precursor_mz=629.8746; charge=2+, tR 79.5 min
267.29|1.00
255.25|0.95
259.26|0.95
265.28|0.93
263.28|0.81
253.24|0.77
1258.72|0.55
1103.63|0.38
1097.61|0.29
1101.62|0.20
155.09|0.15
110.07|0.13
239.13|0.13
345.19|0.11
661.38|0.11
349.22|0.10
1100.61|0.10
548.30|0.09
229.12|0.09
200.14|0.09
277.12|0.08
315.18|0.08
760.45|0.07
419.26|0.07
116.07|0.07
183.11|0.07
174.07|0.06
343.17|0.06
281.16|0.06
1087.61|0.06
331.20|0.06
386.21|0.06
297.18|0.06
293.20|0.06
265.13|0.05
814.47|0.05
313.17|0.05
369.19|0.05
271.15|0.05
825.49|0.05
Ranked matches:
1. [+304.2071]-ENIVLGPGR, good
Formula: C49[13C]7H96N14[15N]2O16
Precursor error: -1.5 ppm
Explained intensity: 5%
Bonds covered: 5 of 8
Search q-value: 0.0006
Stretches of unproven order: G6-R9
Peak identities:
386.21,y4
825.49,y8
548.30,b2
661.38,b3
760.45,b4
369.19,y4-NH3

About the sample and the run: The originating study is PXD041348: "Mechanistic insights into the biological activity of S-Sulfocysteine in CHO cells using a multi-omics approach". Organism of origin: Cricetulus griseus. Recorded for this sample: run type: fraction series; strain: CHO-K1 GS; material: cells; extract: tryptic peptides, high pH reversed-phase fraction; fraction: fraction 2. Digestion was done with trypsin. The peptides were measured on timsTOF Pro.